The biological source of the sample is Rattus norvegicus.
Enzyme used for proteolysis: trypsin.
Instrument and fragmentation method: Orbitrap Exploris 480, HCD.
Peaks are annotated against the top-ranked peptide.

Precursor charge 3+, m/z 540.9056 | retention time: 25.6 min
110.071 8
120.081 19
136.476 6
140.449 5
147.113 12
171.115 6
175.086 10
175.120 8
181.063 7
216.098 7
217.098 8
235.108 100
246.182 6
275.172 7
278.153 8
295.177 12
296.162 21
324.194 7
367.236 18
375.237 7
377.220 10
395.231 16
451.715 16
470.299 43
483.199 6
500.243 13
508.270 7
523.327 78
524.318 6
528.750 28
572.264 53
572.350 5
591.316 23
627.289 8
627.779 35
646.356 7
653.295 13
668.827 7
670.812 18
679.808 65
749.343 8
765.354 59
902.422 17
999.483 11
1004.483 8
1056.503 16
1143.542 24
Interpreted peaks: 175.120 is y1; 375.237 is y3; 591.316 is y5; 296.162 is y5++; 765.354 is y6; 902.422 is y7; 451.715 is y7++; 999.483 is y8; 500.243 is y8++; 1056.503 is y9; 528.750 is y9++; 1143.542 is y10; 572.264 is y10++; 679.808 is y12++; 627.289 is y11-H2O++; 627.779 is y11-NH3++; 670.812 is y12-H2O++; 235.108 is a2; 216.098 is int SQ; 110.071 is imm H; 120.081 is imm F
Ranking: {"DFSQSGPHC(pam)SESIR": "fairly confident, 90%"}
Elemental formula: C66H101N21O25S; Monoisotopic mass: 1619.6998 Da; Mass error: -3.0 ppm; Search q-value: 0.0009; Neutral mass: 1619.695 Da